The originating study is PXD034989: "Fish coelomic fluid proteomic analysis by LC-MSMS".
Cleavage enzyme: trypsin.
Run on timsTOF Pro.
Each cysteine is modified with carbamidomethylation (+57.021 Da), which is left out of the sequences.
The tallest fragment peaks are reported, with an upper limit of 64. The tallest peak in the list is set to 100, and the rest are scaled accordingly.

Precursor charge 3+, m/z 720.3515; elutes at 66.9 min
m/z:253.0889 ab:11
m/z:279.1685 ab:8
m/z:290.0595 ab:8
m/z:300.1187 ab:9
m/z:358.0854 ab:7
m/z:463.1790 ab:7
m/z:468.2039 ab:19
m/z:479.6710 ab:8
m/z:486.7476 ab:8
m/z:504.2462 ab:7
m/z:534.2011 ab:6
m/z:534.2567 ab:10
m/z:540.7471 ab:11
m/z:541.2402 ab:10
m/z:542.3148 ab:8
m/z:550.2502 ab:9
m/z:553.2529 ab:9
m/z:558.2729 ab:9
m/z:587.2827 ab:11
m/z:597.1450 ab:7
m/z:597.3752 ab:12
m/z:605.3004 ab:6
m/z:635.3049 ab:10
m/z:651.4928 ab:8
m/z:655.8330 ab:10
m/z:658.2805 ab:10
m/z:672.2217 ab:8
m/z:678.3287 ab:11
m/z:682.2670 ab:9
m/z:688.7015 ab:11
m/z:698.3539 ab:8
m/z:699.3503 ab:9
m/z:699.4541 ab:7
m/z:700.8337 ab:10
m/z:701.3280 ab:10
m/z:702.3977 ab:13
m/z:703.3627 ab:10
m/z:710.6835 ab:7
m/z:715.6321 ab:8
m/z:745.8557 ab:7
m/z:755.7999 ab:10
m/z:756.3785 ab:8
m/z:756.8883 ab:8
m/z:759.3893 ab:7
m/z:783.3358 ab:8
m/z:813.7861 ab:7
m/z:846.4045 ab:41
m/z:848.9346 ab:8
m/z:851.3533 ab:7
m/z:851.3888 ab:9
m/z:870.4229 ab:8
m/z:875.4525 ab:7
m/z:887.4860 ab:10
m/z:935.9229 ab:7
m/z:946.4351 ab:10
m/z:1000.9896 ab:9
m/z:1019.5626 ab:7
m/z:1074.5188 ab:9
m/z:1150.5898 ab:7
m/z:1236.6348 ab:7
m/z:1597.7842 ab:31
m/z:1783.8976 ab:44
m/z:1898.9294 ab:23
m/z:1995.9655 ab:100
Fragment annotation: {"300.1187": "int. PDS", "463.1790": "b4", "540.7471": "y10-H2O^2+", "541.2402": "y10-NH3^2+", "587.2827": "y5-H2O", "605.3004": "y5", "655.8330": "y12^2+", "699.3503": "y13^2+", "700.8337": "b13^2+", "759.3893": "y7", "846.4045": "y8", "848.9346": "y16^2+", "1597.7842": "y15", "1783.8976": "y17", "1898.9294": "y18", "1995.9655": "y19"}
Candidate peptides:
  YPDSVSISIVDHSGPMIEGR (prob. 0.99)
Intensity explained: 45%